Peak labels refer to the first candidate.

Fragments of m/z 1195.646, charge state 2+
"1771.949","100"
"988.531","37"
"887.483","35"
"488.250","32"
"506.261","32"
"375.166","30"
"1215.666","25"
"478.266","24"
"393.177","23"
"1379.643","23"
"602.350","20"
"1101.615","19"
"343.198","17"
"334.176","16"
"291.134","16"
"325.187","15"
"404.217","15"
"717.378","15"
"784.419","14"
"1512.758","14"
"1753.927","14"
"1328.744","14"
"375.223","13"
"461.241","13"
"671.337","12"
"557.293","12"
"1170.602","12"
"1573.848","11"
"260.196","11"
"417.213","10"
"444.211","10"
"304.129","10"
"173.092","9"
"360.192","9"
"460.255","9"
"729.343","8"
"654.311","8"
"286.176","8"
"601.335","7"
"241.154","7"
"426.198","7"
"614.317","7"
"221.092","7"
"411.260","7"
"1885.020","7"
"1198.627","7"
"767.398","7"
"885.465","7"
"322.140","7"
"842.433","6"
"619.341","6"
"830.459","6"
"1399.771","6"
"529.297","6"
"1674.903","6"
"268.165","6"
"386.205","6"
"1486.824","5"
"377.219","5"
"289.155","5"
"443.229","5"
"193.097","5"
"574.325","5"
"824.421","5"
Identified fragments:
y2 +LK 260.196
y3 +D 375.223
y5 +NI 602.350
y6 +D 717.378
y7 +L 830.459
y8 +G 887.483
y9 +T 988.531
y10 +L 1101.615
y11 +N 1215.666
y12 +L 1328.744
y13 +A 1399.771
y14 +S 1486.824
y15 +S 1573.848
y16 +T 1674.903
y17 +P 1771.949
y18 +I 1885.020
b2 +TA 173.092
b3 +I 286.176
b4 +G 343.198
b5 +Y 506.261
b6 +I 619.341
y11-NH3 1198.627
y17-H2O 1753.927
b3-H2O 268.165
b4-H2O 325.187
b5-H2O 488.250
b6-H2O 601.335
a5 478.266
GY-CO internal 193.097
GY internal 221.092
IGY internal 334.176
SALN internal 386.205
PTSSA internal 444.211
PTSSAL internal 557.293
ID: TAIGYIPTSSALNLTGLDNIDLK
Posterior probability: 0.99
Other contenders: nothing close
Mods: none
Share of listed intensity explained: 64%
Bonds covered: 19 of 22
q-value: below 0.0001
Protein: Phosphoenolpyruvate carboxykinase [GTP] (g.30617, A0A1B6EVH1)
Order not fixed by the main ion series: T1-A2, N19-I20, L22-K23

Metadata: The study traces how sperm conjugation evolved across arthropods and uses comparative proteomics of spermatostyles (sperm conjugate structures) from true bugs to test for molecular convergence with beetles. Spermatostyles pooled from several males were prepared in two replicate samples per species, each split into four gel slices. Conditions of this sample: organism: Cuerna striata; material: spermatostyles (pooled from several males); extract: SDS-PAGE gel slice, in-gel tryptic digest; fraction: gel slice 3. For digestion, trypsin was used. Acquired on Orbitrap Fusion Lumos.